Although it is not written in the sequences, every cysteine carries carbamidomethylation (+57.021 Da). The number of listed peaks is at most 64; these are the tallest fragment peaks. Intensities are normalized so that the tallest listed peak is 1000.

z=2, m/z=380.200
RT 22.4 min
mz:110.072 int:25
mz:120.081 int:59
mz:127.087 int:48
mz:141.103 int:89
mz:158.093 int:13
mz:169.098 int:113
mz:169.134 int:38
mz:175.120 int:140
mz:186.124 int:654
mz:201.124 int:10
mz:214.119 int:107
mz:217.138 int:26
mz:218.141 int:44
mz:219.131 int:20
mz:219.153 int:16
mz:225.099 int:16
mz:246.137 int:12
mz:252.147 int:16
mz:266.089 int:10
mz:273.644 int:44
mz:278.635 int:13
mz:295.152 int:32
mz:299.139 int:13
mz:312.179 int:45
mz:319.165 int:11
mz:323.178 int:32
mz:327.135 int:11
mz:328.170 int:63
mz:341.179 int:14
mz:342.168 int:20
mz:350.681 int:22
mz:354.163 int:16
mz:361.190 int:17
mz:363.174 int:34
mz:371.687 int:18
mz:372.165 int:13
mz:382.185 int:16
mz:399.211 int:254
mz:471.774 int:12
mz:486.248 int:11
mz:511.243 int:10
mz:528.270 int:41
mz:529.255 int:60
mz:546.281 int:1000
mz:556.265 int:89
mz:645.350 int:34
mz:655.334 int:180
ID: NVFSHR, 98%
Modified residues: none; Molecular formula: C33H50N12O9; Theoretical neutral mass: 758.3824 Da; Share of listed intensity explained: 73%; Cleavages seen: 5 of 5; Measured neutral mass: 758.385 Da
Fragment ions: [(110.072, "H immonium"), (120.081, "F immonium"), (158.093, "y1-NH3"), (175.120, "y1"), (186.124, "a2"), (214.119, "b2"), (225.099, "int SH"), (273.644, "y4^2+"), (295.152, "y2-NH3"), (312.179, "y2"), (323.178, "y5^2+"), (361.190, "b3"), (371.687, "prec-NH3^2+"), (372.165, "int FSH"), (382.185, "y3-NH3"), (399.211, "y3"), (528.270, "y4-H2O"), (529.255, "y4-NH3"), (546.281, "y4"), (645.350, "y5")]

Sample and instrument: The sample was sourced from Homo sapiens. Digestion: trypsin. Fragmentation was done with HCD.